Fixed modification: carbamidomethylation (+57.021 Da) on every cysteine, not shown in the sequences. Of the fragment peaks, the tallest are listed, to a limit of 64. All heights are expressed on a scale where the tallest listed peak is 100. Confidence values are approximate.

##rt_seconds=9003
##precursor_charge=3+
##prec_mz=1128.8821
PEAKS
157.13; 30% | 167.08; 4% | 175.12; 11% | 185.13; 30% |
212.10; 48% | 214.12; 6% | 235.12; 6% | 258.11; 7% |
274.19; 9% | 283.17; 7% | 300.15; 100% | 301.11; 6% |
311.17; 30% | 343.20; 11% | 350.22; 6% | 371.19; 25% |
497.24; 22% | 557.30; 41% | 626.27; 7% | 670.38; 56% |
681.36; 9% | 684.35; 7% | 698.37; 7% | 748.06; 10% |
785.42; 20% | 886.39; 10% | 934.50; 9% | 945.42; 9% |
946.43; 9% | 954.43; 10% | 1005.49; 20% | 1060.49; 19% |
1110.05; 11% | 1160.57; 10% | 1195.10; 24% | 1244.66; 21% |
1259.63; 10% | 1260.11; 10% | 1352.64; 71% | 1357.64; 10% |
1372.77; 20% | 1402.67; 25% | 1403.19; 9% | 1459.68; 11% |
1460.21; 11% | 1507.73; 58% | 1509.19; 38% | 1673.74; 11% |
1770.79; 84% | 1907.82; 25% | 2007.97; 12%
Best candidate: ALDAPNVGEEAVVLVHPTCGPTQEDDIPGEVR, near certain, 99%
Chemical formula: C144H230N40O52S; Calculated monoisotopic mass: 3383.6303 Da; Cleavages seen: 16 of 31; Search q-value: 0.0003; Residues the ladder does not order: A1-L2, P5-V7, G8-E9, A11-V12, L14-V15, T18-D25, P28-E30
Peaks accounted for: b3 at 300.15 | y16 at 1770.79 | y25(2+) at 1352.64 | y28(2+) at 1507.73 | y6 at 670.38 | internal PN at 212.10 | y5 at 557.30 | a2 at 157.13 | internal PNV at 311.17 | b2 at 185.13 | y17 at 1907.82 | b4 at 371.19 | y22(2+) at 1195.10 | internal PNVGE at 497.24 | y7 at 785.42 | y19(2+) at 1060.49 | a4 at 343.20 | y1 at 175.12 | y15 at 1673.74 | y20(2+) at 1110.05 | y23(2+) at 1259.63 | y17(2+) at 954.43 | y2 at 274.19 | y17-H2O(2+) at 945.42 | b7 at 681.36 | internal PNVGEE at 626.27 | internal QE at 258.11 | internal HP at 235.12 | internal NV at 214.12 | internal LVH at 350.22

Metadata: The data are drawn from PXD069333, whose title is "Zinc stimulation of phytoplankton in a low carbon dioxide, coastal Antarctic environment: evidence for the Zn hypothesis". Shipboard incubation experiments with natural coastal Antarctic phytoplankton communities tested whether zinc, iron and vitamin B12 limit growth. Seawater was amended with iron, zinc, B12, combinations, or the iron chelator desferrioxamine B, and the biomass was analysed by metaproteomics to detect zinc and iron stress proteins. Conditions of this sample: organism: marine phytoplankton community (marine metagenome); material: seawater particulate biomass on GFF filter; setting: coastal Antarctic surface ocean, shipboard incubation; treatment: unamended control. Protein cleavage by trypsin. Spectra from Orbitrap Fusion.